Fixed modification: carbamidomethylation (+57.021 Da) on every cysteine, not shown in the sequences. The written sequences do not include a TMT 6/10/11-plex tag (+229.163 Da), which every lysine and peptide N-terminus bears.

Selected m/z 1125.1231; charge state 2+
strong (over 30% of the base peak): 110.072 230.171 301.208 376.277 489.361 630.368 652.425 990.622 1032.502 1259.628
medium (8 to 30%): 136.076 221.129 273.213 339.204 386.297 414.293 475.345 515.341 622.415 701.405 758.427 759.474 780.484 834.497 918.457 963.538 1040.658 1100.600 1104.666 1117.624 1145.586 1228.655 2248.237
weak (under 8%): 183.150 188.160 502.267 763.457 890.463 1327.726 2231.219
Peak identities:
- 376.28: y1 +K
- 489.36: y2 +I
- 652.43: y3 +Y
- 780.48: y4 +Q
- 990.62: y6 +PL
- 1104.67: y7 +N
- 301.21: b1 +A
- 414.29: b2 +L
- 515.34: b3 +T
- 630.37: b4 +D
- 701.41: b5 +A
- 758.43: b6 +G
- 918.46: b7 +C
- 1032.50: b8 +N
- 1145.59: b9 +L
- 1259.63: b10 +N
- 763.46: y4-NH3
- 273.21: a1
- 386.30: a2
- 890.46: a7
- 339.20: int(PLQ)
- 502.27: int(PLQY)
- 136.08: imm(Y)
- 230.17: whole tag
Plausible peptides: {"ALTDAGCNLNPLQYIK": 0.99}
Formula: C94[13C]8H167N23[15N]2O29S
Theoretical neutral mass: 2248.2291 Da
Mass error: +1.1 ppm
Matched intensity: 76%
Bonds covered: 14 of 15
Protein's organism: Homo sapiens
Measured neutral mass: 2248.232 Da

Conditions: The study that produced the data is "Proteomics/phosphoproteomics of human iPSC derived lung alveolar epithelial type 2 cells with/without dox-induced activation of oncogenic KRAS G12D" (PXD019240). Organism: Homo sapiens. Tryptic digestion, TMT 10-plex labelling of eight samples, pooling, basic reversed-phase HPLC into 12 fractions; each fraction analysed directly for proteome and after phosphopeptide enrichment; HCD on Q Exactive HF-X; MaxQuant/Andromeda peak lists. The sample: strain: iPSC line with NKX2-1 GFP and SFTPC tdTomato reporters; material: iPSC-derived alveolar epithelial type 2 cells; genotype: doxycycline-inducible KRAS G12D in AAVS1; extract: whole proteome; tmt mix: doxycycline vs vehicle. The protease used was trypsin. The experiment used Q Exactive HF-X as its mass spectrometer. Fragment m/z values are singly charged equivalents where a charge could be assigned, and as recorded otherwise.